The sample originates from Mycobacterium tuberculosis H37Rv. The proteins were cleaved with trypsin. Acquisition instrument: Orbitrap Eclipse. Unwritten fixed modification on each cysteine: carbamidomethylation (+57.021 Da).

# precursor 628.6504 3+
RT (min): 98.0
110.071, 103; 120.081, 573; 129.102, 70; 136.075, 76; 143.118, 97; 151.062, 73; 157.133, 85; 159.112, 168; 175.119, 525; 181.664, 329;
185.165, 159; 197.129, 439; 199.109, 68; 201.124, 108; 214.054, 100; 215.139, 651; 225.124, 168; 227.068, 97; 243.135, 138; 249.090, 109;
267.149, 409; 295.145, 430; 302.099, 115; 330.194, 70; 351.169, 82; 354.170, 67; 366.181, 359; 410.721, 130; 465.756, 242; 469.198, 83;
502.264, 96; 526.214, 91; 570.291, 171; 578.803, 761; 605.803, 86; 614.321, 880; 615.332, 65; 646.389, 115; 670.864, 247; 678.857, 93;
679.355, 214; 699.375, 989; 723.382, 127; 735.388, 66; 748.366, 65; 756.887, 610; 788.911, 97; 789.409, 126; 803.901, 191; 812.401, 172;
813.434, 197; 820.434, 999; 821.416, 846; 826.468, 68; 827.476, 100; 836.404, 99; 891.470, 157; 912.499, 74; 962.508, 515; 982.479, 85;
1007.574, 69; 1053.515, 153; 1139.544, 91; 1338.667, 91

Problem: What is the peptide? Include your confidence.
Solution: ELEDGLAPELREELDR - 0.99

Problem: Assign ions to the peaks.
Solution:
175.119 → y1
215.139 → a2
225.124 → b2-H2O
243.135 → b2
302.099 → int EDG
354.170 → b3-H2O
465.756 → y7²⁺
469.198 → b4-H2O
526.214 → b5-H2O
570.291 → y9-NH3²⁺
578.803 → y9²⁺
605.803 → y10-NH3²⁺
614.321 → y10²⁺
670.864 → y11²⁺
699.375 → y12²⁺
756.887 → y13²⁺
812.401 → y14-H2O²⁺
821.416 → y14²⁺
912.499 → y7-H2O

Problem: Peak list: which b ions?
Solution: b2.

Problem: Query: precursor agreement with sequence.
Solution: The calculated m/z equals 628.6497; accordingly, the error equals +1.1 ppm.